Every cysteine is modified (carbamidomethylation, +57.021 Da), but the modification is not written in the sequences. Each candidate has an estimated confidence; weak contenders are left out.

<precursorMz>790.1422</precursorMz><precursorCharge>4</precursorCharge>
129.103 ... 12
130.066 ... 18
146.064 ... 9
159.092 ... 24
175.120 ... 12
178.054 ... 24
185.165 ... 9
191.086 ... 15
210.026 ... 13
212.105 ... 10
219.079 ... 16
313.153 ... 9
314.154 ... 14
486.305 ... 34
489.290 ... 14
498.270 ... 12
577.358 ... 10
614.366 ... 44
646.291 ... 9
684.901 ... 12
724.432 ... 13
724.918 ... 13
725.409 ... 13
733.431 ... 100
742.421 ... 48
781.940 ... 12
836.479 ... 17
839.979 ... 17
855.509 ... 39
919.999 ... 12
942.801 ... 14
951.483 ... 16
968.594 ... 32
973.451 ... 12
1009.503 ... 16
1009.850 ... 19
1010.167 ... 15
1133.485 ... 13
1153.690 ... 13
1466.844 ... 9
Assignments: W immonium = 159.09 | y1 = 175.12 | a2 = 191.09 | int. NP = 212.11 | b2 = 219.08 | int. PNT = 313.15 | b3-H2O = 314.15 | y4 = 486.31 | y14^3 = 489.29 | int. PNTGK = 498.27 | y11^2 = 577.36 | y6 = 614.37 | y13^2 = 684.90 | y14-H2O^2 = 724.43 | y14-NH3^2 = 724.92 | y14^2 = 733.43 | y7 = 742.42 | y15-NH3^2 = 781.94 | y16^2 = 839.98 | y8 = 855.51 | y17^2 = 920.00 | y25^3 = 942.80 | y9 = 968.59 | b9 = 973.45 | y27^3 = 1009.50 | b10 = 1133.49 | y11 = 1153.69
Possible peptides:
1) MSLNGQRGECWCVNPNTGKLIQGAPTIR (prob. 99%)
Formula: C132H217N43O41S3
Monoisotopic mass: 3156.5379 Da
Mass error: +0.6 ppm
Share of listed intensity explained: 76%
Cleavages seen: 16 of 27
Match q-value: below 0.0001
Protein match: Insulin-like growth factor-binding protein 2 (IGFBP2, P18065)
Residues: 274-301
Neutral mass: 3156.540 Da
Order taken from the database: N4-E9, V13-N14, N16-T17, G18-K19, G23-A24, P25-I27

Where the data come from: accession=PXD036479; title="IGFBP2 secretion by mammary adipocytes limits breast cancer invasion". The sample material stems from Homo sapiens. The study asks how IGFBP2 secreted by breast adipocytes limits breast cancer invasion. To find IGFBP2 binding partners, MDA-MB-231 cells were incubated with fibroblast-conditioned medium containing IGFBP2-Clover or recombinant GFP as control, and the medium was cross-linked and GFP-trap immunoprecipitated for label-free proteomics. Experimental condition: material: conditioned medium; extract: GFP-trap immunoprecipitation after DTBP cross-linking. Protein digestion was performed with trypsin. Note that the data were acquired on Q Exactive HF with HCD fragmentation.